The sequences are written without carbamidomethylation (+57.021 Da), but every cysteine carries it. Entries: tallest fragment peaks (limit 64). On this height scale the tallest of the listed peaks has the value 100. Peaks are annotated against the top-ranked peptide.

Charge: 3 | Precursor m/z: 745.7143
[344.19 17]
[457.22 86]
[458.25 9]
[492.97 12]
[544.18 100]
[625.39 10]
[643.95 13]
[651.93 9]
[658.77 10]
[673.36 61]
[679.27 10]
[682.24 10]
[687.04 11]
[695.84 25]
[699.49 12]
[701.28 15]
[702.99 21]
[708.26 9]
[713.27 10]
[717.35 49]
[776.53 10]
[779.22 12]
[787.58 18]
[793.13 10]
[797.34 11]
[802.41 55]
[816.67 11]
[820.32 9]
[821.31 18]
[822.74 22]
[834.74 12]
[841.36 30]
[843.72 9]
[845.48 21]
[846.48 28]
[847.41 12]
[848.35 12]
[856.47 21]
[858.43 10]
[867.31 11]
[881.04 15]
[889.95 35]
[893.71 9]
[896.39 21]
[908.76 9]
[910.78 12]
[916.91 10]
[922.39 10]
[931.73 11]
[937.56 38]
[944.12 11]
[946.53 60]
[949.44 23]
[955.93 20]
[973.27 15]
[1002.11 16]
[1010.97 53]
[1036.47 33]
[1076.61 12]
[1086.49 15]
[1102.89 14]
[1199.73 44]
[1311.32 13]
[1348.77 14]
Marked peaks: y4 457.22, y6 673.36, y7 802.41, y8 949.44, y9 1036.47, y12^2 695.84, y14^2 841.36, y16^2 946.53, y17^2 1010.97, b3 344.19, b7 845.48, b9 1086.49, b10 1199.73, b11^2 643.95, b14^2 846.48, b15^2 889.95, y12-H2O^2 687.04, y16-H2O^2 937.56, b15-H2O^2 881.04, y5 or b9^2 544.18, b6 or b12^2 717.35, y4 13C 458.25
First choice: TLEPLYQQLLSFEESPQGR
Confidence: high, 99%
Elemental formula: C100H155N25O33
Mass error: -0.4 ppm
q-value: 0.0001
Protein match: Regulating synaptic membrane exocytosis protein 2 (Rims2, Q9EQZ7)
Protein positions: 1437-1455
Precursor neutral mass: 2234.121 Da

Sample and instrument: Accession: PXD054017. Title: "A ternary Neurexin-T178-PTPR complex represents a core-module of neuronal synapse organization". Species listed for the study: Mus musculus and Rattus norvegicus. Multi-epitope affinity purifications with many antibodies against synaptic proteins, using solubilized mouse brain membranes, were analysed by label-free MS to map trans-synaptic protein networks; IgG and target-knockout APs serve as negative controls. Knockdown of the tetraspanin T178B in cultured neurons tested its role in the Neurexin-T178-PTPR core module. The sample: material: brain membrane fraction; genotype: NRX3 knockout; treatment: affinity purification with anti-NRX3; method: Orbitrap Elite, CID top10. Proteins were subjected to digestion with trypsin. MS/MS fragmentation: CID. MS2 resolution: low (0.5 m/z tolerance).